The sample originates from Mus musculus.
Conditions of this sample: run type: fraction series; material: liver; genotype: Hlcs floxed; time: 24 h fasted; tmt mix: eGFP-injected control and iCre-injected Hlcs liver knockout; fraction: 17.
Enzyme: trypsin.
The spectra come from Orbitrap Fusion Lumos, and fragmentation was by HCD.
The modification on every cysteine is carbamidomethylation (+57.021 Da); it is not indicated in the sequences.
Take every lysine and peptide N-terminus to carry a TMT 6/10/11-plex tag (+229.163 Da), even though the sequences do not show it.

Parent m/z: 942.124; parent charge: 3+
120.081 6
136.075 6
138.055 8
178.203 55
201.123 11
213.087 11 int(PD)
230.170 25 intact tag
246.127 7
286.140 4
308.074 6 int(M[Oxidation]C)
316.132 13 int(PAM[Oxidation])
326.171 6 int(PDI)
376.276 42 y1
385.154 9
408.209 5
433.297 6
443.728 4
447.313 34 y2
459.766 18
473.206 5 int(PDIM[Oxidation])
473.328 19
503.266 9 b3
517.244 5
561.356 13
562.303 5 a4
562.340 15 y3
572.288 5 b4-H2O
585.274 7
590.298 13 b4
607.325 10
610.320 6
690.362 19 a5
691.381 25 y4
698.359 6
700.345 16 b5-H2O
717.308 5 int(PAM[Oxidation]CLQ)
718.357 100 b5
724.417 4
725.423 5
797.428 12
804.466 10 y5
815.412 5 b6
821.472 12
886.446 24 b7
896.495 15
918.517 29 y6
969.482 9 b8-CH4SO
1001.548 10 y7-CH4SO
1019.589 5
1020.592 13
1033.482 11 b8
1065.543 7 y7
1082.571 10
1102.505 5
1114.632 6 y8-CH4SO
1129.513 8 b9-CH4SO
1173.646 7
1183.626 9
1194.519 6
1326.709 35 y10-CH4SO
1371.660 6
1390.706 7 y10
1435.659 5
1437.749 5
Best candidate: DGTSQPAM[Oxidation]CLQPDIM[Oxidation]NLEDAK - confident
Modifications: oxidation on M8 and oxidation on M15
Elemental formula: C111[13C]8H196N28[15N]2O42S3
Theoretical neutral mass: 2823.3495 Da
Explained intensity: 62%
Backbone bonds with an ion: 14 of 20
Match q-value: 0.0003
Taxon: Mus musculus
Precursor neutral mass: 2823.350 Da
Order not shown by the fragments: D1-T3, C9-Q11, P12-I14